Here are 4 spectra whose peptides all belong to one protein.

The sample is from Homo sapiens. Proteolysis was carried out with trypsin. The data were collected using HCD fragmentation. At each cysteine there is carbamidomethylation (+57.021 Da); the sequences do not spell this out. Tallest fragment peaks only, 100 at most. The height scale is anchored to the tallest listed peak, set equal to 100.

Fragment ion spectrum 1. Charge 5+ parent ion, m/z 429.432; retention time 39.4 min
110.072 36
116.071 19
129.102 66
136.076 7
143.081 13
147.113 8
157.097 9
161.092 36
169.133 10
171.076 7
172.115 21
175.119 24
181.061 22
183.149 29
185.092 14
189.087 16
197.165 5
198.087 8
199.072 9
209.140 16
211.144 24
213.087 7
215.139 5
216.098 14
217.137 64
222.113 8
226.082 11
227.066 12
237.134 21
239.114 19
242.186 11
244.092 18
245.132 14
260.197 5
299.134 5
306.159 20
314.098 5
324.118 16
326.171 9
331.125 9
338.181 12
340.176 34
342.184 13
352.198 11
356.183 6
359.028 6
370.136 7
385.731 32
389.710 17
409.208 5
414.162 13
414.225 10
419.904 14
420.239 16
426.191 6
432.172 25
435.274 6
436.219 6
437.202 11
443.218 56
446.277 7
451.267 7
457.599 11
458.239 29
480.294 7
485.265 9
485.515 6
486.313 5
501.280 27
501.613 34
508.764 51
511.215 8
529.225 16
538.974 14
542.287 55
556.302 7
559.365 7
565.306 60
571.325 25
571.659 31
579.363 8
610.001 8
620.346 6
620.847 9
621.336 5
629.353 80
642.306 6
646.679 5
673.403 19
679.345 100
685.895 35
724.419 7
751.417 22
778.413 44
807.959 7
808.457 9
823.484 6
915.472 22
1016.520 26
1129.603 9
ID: TSQDPLMIKITHVHVHMR
Estimated probability: 0.99
Fragment matches: 175.119 is y1 | 306.159 is y2 | 443.218 is y3 | 222.113 is y3 2+ | 542.287 is y4 | 679.345 is y5 | 340.176 is y5 2+ | 778.413 is y6 | 389.710 is y6 2+ | 915.472 is y7 | 458.239 is y7 2+ | 1016.520 is y8 | 508.764 is y8 2+ | 1129.603 is y9 | 565.306 is y9 2+ | 629.353 is y10 2+ | 419.904 is y10 3+ | 685.895 is y11 2+ | 457.599 is y11 3+ | 751.417 is y12 2+ | 501.280 is y12 3+ | 807.959 is y13 2+ | 538.974 is y13 3+ | 571.325 is y14 3+ | 189.087 is b2 | 432.172 is b4 | 529.225 is b5 | 642.306 is b6 | 426.191 is y3-NH3 | 556.302 is y9-H2O 2+ | 620.346 is y10-H2O 2+ | 171.076 is b2-H2O | 299.134 is b3-H2O | 414.162 is b4-H2O | 511.215 is b5-H2O | 161.092 is a2 | 183.149 is int PL-CO | 185.092 is int DP-CO | 198.087 is int SQ-H2O | 209.140 is int HV-CO | 211.144 is int PL | 213.087 is int DP | 215.139 is int IT | 216.098 is int SQ | 217.137 is int LM-CO | 237.134 is int HV | 239.114 is int TH | 242.186 is int IK | 244.092 is int QD | 245.132 is int LM | 326.171 is int DPL | 331.125 is int SQD | 338.181 is int THV | 342.184 is int PLM | 352.198 is int ITH | 451.267 is int ITHV | 480.294 is int KITH | 486.313 is int LMIK | 110.072 is H immonium | 420.239 is y10 3+ isotope | 501.613 is y12 3+ isotope | 571.659 is y14 3+ isotope | 620.847 is y10-H2O 2+ isotope | 808.457 is y13 2+ isotope

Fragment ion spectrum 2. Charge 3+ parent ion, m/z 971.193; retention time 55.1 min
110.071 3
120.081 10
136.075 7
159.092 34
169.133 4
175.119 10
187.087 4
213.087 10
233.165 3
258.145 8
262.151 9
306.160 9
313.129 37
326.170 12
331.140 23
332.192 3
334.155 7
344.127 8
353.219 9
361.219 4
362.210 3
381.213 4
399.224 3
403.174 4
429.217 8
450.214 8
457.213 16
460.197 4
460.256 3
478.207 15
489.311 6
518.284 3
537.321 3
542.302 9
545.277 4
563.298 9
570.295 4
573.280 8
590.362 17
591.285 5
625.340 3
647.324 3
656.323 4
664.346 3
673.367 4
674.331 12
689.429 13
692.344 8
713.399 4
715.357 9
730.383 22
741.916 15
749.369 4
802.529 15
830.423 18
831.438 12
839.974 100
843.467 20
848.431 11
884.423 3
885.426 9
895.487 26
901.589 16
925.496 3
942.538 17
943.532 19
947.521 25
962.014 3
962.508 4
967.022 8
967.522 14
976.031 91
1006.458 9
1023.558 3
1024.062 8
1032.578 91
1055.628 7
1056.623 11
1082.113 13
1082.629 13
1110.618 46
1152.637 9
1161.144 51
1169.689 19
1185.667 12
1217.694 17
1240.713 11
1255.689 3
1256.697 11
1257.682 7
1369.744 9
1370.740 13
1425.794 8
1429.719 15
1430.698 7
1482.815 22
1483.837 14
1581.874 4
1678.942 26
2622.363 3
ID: GSWFLTGVLGSQPVGGQAHMVLVTKVSR
Estimated probability: 0.99
Fragment matches: 175.119 is y1 | 262.151 is y2 | 361.219 is y3 | 489.311 is y4 | 590.362 is y5 | 689.429 is y6 | 802.529 is y7 | 901.589 is y8 | 1169.689 is y10 | 1240.713 is y11 | 1425.794 is y13 | 713.399 is y13 2+ | 1482.815 is y14 | 741.916 is y14 2+ | 1581.874 is y15 | 1678.942 is y16 | 839.974 is y16 2+ | 947.521 is y18 2+ | 976.031 is y19 2+ | 1032.578 is y20 2+ | 1082.113 is y21 2+ | 1110.618 is y22 2+ | 1161.144 is y23 2+ | 1217.694 is y24 2+ | 331.140 is b3 | 478.207 is b4 | 591.285 is b5 | 692.344 is b6 | 749.369 is b7 | 848.431 is b8 | 1429.719 is b14 | 1152.637 is y10-NH3 | 895.487 is y17-NH3 2+ | 967.022 is y19-H2O 2+ | 967.522 is y19-NH3 2+ | 1023.558 is y20-H2O 2+ | 1024.062 is y20-NH3 2+ | 313.129 is b3-H2O | 460.197 is b4-H2O | 573.280 is b5-H2O | 674.331 is b6-H2O | 830.423 is b8-H2O | 450.214 is a4 | 563.298 is a5 | 664.346 is a6 | 258.145 is int TGV | 306.160 is int WF-CO | 334.155 is int WF | 362.210 is int FLT | 110.071 is H immonium | 120.081 is F immonium | 159.092 is W immonium
Probably mixed in: LPDMLNAEIVLGNVQNAK/2 at m/z 970.02, with 326.170 is b3 | 332.192 is y3 | 457.213 is b4 | 570.295 is b5 | 673.367 is y6 | 730.383 is y7 | 843.467 is y8 | 884.423 is b8 | 942.538 is y9 | 1055.628 is y10 | 1369.744 is y13

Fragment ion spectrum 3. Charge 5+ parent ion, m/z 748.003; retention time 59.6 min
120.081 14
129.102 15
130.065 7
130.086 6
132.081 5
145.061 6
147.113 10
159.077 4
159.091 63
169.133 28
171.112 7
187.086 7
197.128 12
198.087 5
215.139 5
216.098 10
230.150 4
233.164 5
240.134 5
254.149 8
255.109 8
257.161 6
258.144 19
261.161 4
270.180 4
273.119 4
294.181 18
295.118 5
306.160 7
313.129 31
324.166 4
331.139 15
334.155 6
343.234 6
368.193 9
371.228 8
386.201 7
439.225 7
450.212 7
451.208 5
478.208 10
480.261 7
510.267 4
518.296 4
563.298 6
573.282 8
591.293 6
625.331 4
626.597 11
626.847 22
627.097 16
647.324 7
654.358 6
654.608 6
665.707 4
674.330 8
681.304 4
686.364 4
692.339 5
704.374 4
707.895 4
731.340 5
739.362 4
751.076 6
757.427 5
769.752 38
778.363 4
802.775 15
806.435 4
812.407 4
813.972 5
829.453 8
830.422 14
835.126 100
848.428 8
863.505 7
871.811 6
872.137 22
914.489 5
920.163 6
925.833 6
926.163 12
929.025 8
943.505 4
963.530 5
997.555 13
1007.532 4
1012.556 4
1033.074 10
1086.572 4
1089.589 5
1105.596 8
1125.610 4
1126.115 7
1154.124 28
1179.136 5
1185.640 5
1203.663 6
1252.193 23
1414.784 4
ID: GSWFLTGVLGSQPVGGQAHMVLVTKVSRYSLWFK
Estimated probability: 0.99
Fragment matches: 147.113 is y1 | 294.181 is y2 | 480.261 is y3 | 1086.572 is y8 | 1185.640 is y9 | 1414.784 is y11 | 707.895 is y11 2+ | 757.427 is y12 2+ | 813.972 is y13 2+ | 863.505 is y14 2+ | 929.025 is y15 2+ | 997.555 is y16 2+ | 1033.074 is y17 2+ | 1125.610 is y19 2+ | 1154.124 is y20 2+ | 769.752 is y20 3+ | 1203.663 is y21 2+ | 802.775 is y21 3+ | 1252.193 is y22 2+ | 835.126 is y22 3+ | 925.833 is y25 3+ | 963.530 is y26 3+ | 145.061 is b2 | 331.139 is b3 | 478.208 is b4 | 591.293 is b5 | 692.339 is b6 | 848.428 is b8 | 129.102 is y1-H2O | 130.086 is y1-NH3 | 313.129 is b3-H2O | 573.282 is b5-H2O | 674.330 is b6-H2O | 830.422 is b8-H2O | 943.505 is b9-H2O | 450.212 is a4 | 563.298 is a5 | 159.077 is int TG | 169.133 is int PV-CO | 171.112 is int LG | 197.128 is int PV | 198.087 is int SQ-H2O | 215.139 is int LT | 216.098 is int SQ | 230.150 is int TK | 233.164 is int FL-CO | 240.134 is int TGV-H2O | 254.149 is int PVG | 255.109 is int GSQ-H2O | 258.144 is int TGV | 261.161 is int FL | 270.180 is int GVL | 273.119 is int GSQ | 306.160 is int WF-CO | 334.155 is int WF | 371.228 is int LTGV | 386.201 is int LGSQ | 510.267 is int PVGGQA | 120.081 is F immonium | 159.091 is W immonium | 926.163 is y25 3+ isotope | 1126.115 is y19 2+ isotope

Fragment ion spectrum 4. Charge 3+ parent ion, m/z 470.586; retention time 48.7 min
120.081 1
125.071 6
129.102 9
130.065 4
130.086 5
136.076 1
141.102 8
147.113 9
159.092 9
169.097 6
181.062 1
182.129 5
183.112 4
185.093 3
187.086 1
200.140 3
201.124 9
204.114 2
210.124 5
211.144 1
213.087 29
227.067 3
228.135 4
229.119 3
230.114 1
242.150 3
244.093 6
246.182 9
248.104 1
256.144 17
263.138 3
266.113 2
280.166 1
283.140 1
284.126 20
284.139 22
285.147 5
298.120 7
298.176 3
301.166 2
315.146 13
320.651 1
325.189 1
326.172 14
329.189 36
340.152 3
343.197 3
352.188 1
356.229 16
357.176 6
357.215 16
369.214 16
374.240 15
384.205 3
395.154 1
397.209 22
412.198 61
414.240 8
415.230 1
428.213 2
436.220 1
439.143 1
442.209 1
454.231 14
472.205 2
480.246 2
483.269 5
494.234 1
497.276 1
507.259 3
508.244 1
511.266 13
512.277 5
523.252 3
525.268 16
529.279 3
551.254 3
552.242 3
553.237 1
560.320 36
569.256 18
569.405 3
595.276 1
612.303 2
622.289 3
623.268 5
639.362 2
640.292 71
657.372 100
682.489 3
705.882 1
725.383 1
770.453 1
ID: APDLQDLPWQVK
Estimated probability: 0.99
Fragment matches: 147.113 is y1 | 246.182 is y2 | 374.240 is y3 | 560.320 is y4 | 657.372 is y5 | 329.189 is y5 2+ | 770.453 is y6 | 169.097 is b2 | 284.126 is b3 | 397.209 is b4 | 525.268 is b5 | 640.292 is b6 | 129.102 is y1-H2O | 130.086 is y1-NH3 | 356.229 is y3-H2O | 357.215 is y3-NH3 | 266.113 is b3-H2O | 507.259 is b5-H2O | 508.244 is b5-NH3 | 622.289 is b6-H2O | 623.268 is b6-NH3 | 141.102 is a2 | 369.214 is a4 | 497.276 is a5 | 612.303 is a6 | 185.093 is int PD-CO | 200.140 is int QV-CO | 201.124 is int DL-CO | 211.144 is int LP | 213.087 is int PD | 228.135 is int QV | 229.119 is int DL | 242.150 is int LQ | 244.093 is int QD | 256.144 is int PW-CO | 284.139 is int PW | 315.146 is int WQ | 326.172 is int PDL | 357.176 is int DLQ | 412.198 is int PWQ | 454.231 is int PDLQ | 472.205 is int DLQD | 511.266 is int PWQV | 569.256 is int PDLQD | 159.092 is W immonium

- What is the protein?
  Vitamin K-dependent protein Z (PROZ, P22891).

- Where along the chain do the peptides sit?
  APDLQDLPWQVK (182-193), TSQDPLMIKITHVHVHMR (235-252), GSWFLTGVLGSQPVGGQAHMVLVTKVSR (363-390), GSWFLTGVLGSQPVGGQAHMVLVTKVSRYSLWFK (363-396).

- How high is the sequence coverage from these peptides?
  Residue count: 64 covered of 400 total (16%).